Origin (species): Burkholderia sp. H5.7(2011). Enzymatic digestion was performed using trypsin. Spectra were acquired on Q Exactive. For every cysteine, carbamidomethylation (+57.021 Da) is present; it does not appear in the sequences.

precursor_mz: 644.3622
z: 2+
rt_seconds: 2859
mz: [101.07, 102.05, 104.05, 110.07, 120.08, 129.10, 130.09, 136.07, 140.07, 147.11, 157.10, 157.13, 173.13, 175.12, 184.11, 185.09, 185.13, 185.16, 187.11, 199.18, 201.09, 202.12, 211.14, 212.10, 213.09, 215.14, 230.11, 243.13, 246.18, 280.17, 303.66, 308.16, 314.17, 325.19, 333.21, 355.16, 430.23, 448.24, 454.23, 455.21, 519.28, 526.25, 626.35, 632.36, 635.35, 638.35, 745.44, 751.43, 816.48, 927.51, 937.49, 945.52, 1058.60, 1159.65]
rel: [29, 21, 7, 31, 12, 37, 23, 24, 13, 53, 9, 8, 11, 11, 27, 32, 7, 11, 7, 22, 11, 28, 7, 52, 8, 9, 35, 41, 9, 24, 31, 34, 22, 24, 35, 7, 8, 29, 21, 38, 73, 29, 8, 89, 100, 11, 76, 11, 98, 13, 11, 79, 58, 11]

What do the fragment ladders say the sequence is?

Neutral precursor mass: 1286.710 Da, from m/z 644.3622 at charge 2+.

Reading from the C-terminal end, the y series starts at water plus a proton (19.018):
y1 147.11: +128.09 = K
y2 246.18: +99.07 = V
y3 333.21: +87.03 = S
y4 448.24: +115.03 = D
y5 519.28: +71.04 = A
y6 632.36: +113.08 = L/I
y7 745.44: +113.08 = L/I
y8 816.48: +71.04 = A
y9 945.52: +129.04 = E
y10 1058.60: +113.08 = L/I
y11 1159.65: +101.05 = T
MH+ minus the last y ion: 128.07 = Q

The peptide comes out as QTLEALLADSVK, calculated mass 1286.708 Da. The masses do not tell L from I, so that choice is not read from the ladders.

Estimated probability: 99%
Matched peaks: 101.07 a(1)+ | 102.05 imm. E | 129.10 y(1)-H2O+ | 130.09 y(1)-NH3+ | 147.11 y(1)+ | 157.13 AL-CO internal | 185.13 AL internal | 187.11 SV internal | 201.09 EA internal | 202.12 a(2)+ | 212.10 b(2)-H2O+ | 213.09 b(2)-NH3+ | 215.14 TL internal | 230.11 b(2)+ | 243.13 LE internal | 246.18 y(2)+ | 314.17 LEA internal | 325.19 b(3)-H2O+ | 333.21 y(3)+ | 430.23 y(4)-H2O+ | 448.24 y(4)+ | 455.21 b(4)-NH3+ | 519.28 y(5)+ | 526.25 b(5)-NH3+ | 632.36 y(6)+ | 635.35 prec-H2O++ | 638.35 b(6)-H2O+ | 745.44 y(7)+ | 751.43 b(7)-H2O+ | 816.48 y(8)+ | 927.51 y(9)-H2O+ | 937.49 b(9)-H2O+ | 945.52 y(9)+ | 1058.60 y(10)+ | 1159.65 y(11)+